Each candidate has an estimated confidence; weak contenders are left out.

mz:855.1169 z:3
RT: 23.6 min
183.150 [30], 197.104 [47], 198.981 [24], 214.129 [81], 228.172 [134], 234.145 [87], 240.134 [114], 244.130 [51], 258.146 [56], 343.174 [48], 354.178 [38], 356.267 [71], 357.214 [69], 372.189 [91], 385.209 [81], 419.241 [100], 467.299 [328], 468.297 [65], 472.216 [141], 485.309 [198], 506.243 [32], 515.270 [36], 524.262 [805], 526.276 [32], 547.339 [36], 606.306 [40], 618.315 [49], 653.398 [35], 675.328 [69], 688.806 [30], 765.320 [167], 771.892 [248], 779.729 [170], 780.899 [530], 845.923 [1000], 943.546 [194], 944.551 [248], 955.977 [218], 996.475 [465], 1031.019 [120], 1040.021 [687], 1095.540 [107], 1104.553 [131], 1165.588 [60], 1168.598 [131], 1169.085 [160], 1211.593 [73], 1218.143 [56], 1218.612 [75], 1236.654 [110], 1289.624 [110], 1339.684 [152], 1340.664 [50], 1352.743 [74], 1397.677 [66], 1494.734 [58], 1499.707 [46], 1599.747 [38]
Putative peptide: KVKEPAPTLTTGESKPHSGPGTESK
P(correct): 99%
Modifications: none | Calculated monoisotopic mass: 2562.3289 Da | Explained intensity: 39% | Backbone bonds with an ion: 13 of 24 | Precursor neutral mass: 2562.329 Da | Order not fixed by the main ion series: P5-A6, P7-L9, S14-K15, P16-S18, P20-E23, S24-K25
Identified fragments: b2 228.172 | y2 234.145 | b3 356.267 | internal-VKE 357.214 | b4-H2O 467.299 | b4 485.309 | y12++ 606.306 | y6 618.315 | b6 653.398 | y7 675.328 | y19++ 955.977 | y10 996.475 | y21-H2O++ 1031.019 | y21++ 1040.021 | y22-H2O++ 1095.540 | y22++ 1104.553 | b23++ 1165.588 | y23++ 1168.598 | y12 1211.593 | y24++ 1218.143 | y13 1340.664 | b13 1352.743 | y14 1397.677 | y16 1599.747

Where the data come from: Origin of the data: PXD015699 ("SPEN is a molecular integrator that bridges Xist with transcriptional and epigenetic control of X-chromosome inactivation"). The sample was prepared from Mus musculus. Conditions of this sample: material: nuclear extract; extract: GFP-trap immunoprecipitate. The protein sample was treated with trypsin for digestion. Spectra were acquired by HCD fragmentation; the instrument was Q Exactive HF-X.